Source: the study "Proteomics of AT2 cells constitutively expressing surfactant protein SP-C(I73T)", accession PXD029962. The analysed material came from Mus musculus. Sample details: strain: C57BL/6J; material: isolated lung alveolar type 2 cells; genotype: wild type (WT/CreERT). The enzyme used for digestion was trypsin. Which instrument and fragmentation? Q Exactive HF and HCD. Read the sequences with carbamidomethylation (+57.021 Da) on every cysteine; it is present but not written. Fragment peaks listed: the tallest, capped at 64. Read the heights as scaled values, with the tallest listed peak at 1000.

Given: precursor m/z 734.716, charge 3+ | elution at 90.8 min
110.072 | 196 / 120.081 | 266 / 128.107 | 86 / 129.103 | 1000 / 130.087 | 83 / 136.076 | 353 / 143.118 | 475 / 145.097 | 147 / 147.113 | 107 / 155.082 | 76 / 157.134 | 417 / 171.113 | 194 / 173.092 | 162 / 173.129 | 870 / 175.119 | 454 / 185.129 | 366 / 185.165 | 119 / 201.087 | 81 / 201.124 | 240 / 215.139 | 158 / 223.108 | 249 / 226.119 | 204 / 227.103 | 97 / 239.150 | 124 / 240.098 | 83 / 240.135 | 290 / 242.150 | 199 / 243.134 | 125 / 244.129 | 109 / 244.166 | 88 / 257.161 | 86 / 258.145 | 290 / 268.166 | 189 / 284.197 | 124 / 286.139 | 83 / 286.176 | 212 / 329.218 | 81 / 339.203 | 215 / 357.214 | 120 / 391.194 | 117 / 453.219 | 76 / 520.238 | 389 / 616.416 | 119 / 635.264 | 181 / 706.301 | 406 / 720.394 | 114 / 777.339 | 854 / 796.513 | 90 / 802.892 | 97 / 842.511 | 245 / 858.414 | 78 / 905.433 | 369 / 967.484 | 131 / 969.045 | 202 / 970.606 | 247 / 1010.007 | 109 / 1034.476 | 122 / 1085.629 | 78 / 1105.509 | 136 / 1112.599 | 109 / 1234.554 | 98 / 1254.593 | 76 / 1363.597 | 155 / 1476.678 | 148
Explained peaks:
a2: 157.134
y1: 175.119
b2: 185.129
int ATA-H2O: 226.119
int ATA: 244.129
b3-H2O: 268.166
b3: 286.176
a4: 329.218
b4-H2O: 339.203
b4: 357.214
y3: 391.194
y8^2: 453.219
y4: 520.238
y5: 635.264
y6: 706.301
y7: 777.339
y14^2: 802.892
y15-NH3^2: 858.414
y8: 905.433
y9: 1034.476
y10: 1105.509
y11: 1234.554
y12: 1363.597
y13: 1476.678
Peptide call: LATALQKLEEAEKAADESER, probability 99%
Theoretical neutral mass: 2201.1176 Da
Share of listed intensity explained: 41%
Bonds covered: 16 of 19
Order taken from the database: L1-A2, L5-Q6, S18-E19